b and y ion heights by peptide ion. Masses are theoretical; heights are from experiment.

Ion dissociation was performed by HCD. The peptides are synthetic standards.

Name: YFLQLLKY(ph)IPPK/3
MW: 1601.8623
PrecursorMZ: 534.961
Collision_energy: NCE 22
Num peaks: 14
244.166 10 y2
311.139 160 b2
341.218 140 y3
413.217 20 y6^2
424.223 20 b3
469.759 20 y7^2
526.301 30 y8^2
575.291 30 b8^2
590.331 70 y9^2
631.833 20 b9^2
646.873 999 y10^2
697.332 20 y5
720.407 400 y11^2
1149.574 20 b8

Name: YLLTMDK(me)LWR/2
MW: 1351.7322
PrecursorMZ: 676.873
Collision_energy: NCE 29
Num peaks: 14
175.119 180 y1
277.155 879 b2
390.239 60 b3
482.258 290 y7^2
491.286 50 b4
538.800 879 y8^2
595.342 480 y9^2
616.393 549 y4
731.420 180 y5
862.460 380 y6
963.508 849 y7
992.549 90 b8
1076.592 999 y8
1178.628 50 b9

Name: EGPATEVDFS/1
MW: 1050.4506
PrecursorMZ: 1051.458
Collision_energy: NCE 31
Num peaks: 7
284.124 517 b3
355.161 586 b4
456.209 482 b5
585.251 999 b6
684.320 655 b7
799.347 586 b8
865.394 379 y8

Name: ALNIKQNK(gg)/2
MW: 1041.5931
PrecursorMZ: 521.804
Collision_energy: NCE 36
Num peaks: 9
185.128 949 b2
261.156 919 y1
299.171 999 b3
375.199 529 y2
412.255 350 b4
631.352 959 y4
668.409 599 b6
744.436 679 y5
858.479 789 y6

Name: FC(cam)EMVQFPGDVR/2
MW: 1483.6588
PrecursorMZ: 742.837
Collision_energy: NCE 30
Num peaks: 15
175.119 140 y1
274.187 549 y2
308.106 500 b2
437.149 559 b3
446.236 50 y4
543.289 859 y5
568.189 270 b4
667.258 80 b5
690.357 649 y6
795.316 50 b6
818.416 999 y7
917.484 569 y8
1048.524 470 y9
1177.567 619 y10
1337.598 20 y11

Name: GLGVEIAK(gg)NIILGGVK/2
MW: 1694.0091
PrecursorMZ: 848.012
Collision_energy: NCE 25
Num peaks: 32
147.113 120 y1
171.113 30 b2
228.134 170 b3
246.181 50 y2
303.203 100 y3
327.203 260 b4
360.224 480 y4
456.245 320 b5
473.308 410 y5
563.851 40 y10^2
569.329 310 b6
586.392 300 y6
620.393 110 y11^2
640.366 230 b7
684.914 300 y12^2
699.476 80 y7
725.425 40 b14^2
734.448 140 y13^2
762.959 629 y14^2
774.959 80 b15^2
813.519 509 y8
819.501 220 y15^2
882.504 380 b8
996.547 70 b9
1055.657 589 y9
1109.631 180 b10
1126.694 999 y10
1222.715 320 b11
1239.778 619 y11
1335.799 270 b12
1368.821 519 y12
1548.911 70 b15

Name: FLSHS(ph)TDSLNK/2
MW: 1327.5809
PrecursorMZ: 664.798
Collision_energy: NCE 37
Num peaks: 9
147.113 569 y1
261.160 999 b2
461.272 290 y4
485.251 100 b4
491.206 130 y8^2
534.721 150 y9^2
677.346 170 y6
868.324 110 b7
955.356 100 b8

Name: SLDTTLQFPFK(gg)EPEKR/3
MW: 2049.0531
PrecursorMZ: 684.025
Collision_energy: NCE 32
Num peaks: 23
175.119 110 y1
201.123 290 b2
303.214 140 y2
316.150 140 b3
417.198 40 b4
450.749 30 y6^2
518.246 30 b5
524.283 50 y7^2
529.309 320 y4
572.809 569 y8^2
646.343 400 y9^2
658.352 190 y5
710.373 100 y10^2
766.915 150 y11^2
817.438 140 y12^2
867.962 110 y13^2
900.490 130 y6
925.476 300 y14^2
1047.558 80 y7
1144.611 999 y8
1291.679 320 y9
1419.738 90 y10
1532.822 20 y11

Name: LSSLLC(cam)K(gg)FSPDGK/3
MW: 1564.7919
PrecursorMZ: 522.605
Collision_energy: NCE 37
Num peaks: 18
147.113 220 y1
201.123 400 b2
204.134 579 y2
208.611 20 y4^2
288.155 190 b3
319.161 270 y3
401.239 80 b4
416.214 999 y4
446.730 20 y7^2
503.246 559 y5
526.745 90 y8^2
583.287 90 y9^2
650.314 400 y6
674.354 30 b6
726.861 20 y12^2
892.452 180 y7
1052.483 310 y8
1165.567 150 y9

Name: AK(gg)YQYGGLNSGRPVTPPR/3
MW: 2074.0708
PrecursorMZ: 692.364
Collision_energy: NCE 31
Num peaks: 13
314.182 80 b2
369.224 20 y3
477.246 50 b3
540.799 20 y10^2
597.341 10 y11^2
605.304 10 b4
625.852 40 y12^2
654.363 320 y13^2
666.393 30 y6
735.894 340 y14^2
768.367 20 b5
799.924 390 y15^2
881.455 999 y16^2

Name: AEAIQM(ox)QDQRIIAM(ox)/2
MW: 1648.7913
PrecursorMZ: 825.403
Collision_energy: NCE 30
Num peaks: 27
166.053 470 y1
201.087 460 b2
237.090 799 y2
272.124 999 b3
350.174 150 y3
385.208 200 b4
463.258 40 y4
513.267 90 b5
569.273 30 y9^2
594.277 470 b10^2
619.360 110 y5
633.302 180 y10^2
650.819 130 b11^2
660.302 60 b6
689.844 40 y11^2
725.363 30 y12^2
747.418 180 y6
788.361 50 b7
862.445 200 y7
903.388 30 b8
990.504 200 y8
1137.539 310 y9
1187.547 90 b10
1265.598 260 y10
1300.631 130 b11
1413.715 230 b12
1484.753 40 b13

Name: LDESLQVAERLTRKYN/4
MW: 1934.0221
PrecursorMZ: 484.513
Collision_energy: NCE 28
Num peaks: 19
133.061 40 y1
229.118 380 b2
358.161 40 b3
417.239 30 y10^3
445.193 60 b4
459.925 70 y11^3
475.780 40 y7^2
497.619 120 y12^3
526.630 320 y13^3
540.301 50 y8^2
569.644 480 y14^3
575.820 410 y9^2
607.987 999 y15^3
625.354 579 y10^2
681.368 140 y5
686.336 10 b6
689.383 559 y11^2
745.926 220 y12^2
789.442 559 y13^2

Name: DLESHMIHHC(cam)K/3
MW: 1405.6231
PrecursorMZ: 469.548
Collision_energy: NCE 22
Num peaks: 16
229.118 160 b2
291.134 20 y4^2
307.143 20 y2
358.161 20 b3
413.197 20 y6^2
444.202 40 y3
445.193 10 b4
481.726 80 y7^2
482.221 50 b8^2
525.242 330 y8^2
581.261 140 y4
582.252 20 b5
589.763 999 y9^2
646.305 20 y10^2
694.345 20 y5
826.376 10 b7

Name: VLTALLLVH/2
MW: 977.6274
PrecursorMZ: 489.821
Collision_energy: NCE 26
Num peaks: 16
156.077 130 y1
213.160 529 b2
255.145 110 y2
297.702 10 y5^2
314.207 100 b3
368.229 110 y3
383.745 90 y7^2
385.245 40 b4
440.287 40 y8^2
481.313 539 y4
498.329 70 b5
594.397 250 y5
611.413 100 b6
665.434 220 y6
766.482 999 y7
879.566 70 y8